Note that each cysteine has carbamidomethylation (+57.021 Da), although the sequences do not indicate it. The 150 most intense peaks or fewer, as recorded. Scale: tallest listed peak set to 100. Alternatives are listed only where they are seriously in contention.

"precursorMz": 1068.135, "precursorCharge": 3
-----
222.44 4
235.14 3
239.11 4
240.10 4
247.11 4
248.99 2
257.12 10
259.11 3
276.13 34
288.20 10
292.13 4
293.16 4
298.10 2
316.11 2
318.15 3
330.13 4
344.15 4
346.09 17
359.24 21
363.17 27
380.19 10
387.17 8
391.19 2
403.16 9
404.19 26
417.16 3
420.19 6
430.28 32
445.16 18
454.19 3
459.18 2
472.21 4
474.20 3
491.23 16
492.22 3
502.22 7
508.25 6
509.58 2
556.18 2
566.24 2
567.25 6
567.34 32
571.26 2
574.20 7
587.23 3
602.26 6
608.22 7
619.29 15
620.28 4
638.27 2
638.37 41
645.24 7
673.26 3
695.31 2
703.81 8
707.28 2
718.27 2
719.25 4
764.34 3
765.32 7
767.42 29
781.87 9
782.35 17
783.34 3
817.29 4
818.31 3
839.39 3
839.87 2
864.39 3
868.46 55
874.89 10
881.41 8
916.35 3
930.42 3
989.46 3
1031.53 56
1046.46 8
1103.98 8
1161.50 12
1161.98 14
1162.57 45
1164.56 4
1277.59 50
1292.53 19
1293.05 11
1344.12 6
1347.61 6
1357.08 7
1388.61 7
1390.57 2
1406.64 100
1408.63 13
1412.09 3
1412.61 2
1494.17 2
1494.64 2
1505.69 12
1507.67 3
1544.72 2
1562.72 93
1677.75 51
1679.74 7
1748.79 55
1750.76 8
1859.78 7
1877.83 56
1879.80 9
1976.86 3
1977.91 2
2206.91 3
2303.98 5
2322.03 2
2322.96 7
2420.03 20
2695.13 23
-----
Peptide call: SQFQQYVDDDVEADGVEDMYTEAHAAIR (very high)
PTMs: none; Elemental formula: C136H200N36O52S; Share of listed intensity explained: 78%; Bond coverage: 24 of 27; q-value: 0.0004; Order not shown by the fragments: S1-Q2, D10-V11, I27-R28
Annotated peaks:
m/z 257.12: internal-QQ
m/z 276.13: internal-QF
m/z 288.20: y2
m/z 292.13: internal-QY
m/z 298.10: internal-EAD-H2O
m/z 316.11: internal-EAD
m/z 330.13: internal-VDD
m/z 344.15: internal-DVE
m/z 346.09: internal-DDD
m/z 359.24: y3
m/z 363.17: b3
m/z 391.19: internal-QYV
m/z 404.19: internal-QFQ
m/z 420.19: internal-QQY
m/z 430.28: y4
m/z 445.16: internal-VDDD
m/z 474.20: b4-NH3
m/z 491.23: b4
m/z 567.34: y5
m/z 602.26: b5-NH3
m/z 619.29: b5
m/z 638.37: y6
m/z 695.31: y12-NH3^2+
m/z 703.81: y12^2+
m/z 764.34: b6-H2O
m/z 765.32: b6-NH3
m/z 767.42: y7
m/z 781.87: y14^2+
m/z 782.35: b6
m/z 839.39: y15^2+
m/z 864.39: b7-NH3
m/z 868.46: y8
m/z 874.89: y16^2+
m/z 881.41: b7
m/z 930.42: y17-H2O^2+
m/z 1031.53: y9
m/z 1046.46: y19^2+
m/z 1103.98: y20^2+
m/z 1161.50: y21^2+
m/z 1162.57: y10
m/z 1277.59: y11
m/z 1388.61: y12-H2O
m/z 1406.64: y12
m/z 1412.09: y25-NH3^2+
m/z 1494.17: y26^2+
m/z 1505.69: y13
m/z 1544.72: y14-H2O
m/z 1562.72: y14
m/z 1677.75: y15
m/z 1748.79: y16
m/z 1877.83: y17
m/z 2303.98: y21-H2O
m/z 2695.13: y24-NH3

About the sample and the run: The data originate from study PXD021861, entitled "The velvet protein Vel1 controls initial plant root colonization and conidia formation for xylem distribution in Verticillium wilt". Sample species: Verticillium dahliae JR2. Conditions of this sample: strain: JR2; material: mycelium; medium: potato dextrose medium; time: 72 h growth; extract: GFP-Trap affinity pull-down. Protease for the digest: trypsin. Instrument | Q Exactive HF. Fragment m/z values are singly charged equivalents where a charge could be assigned, and as recorded otherwise.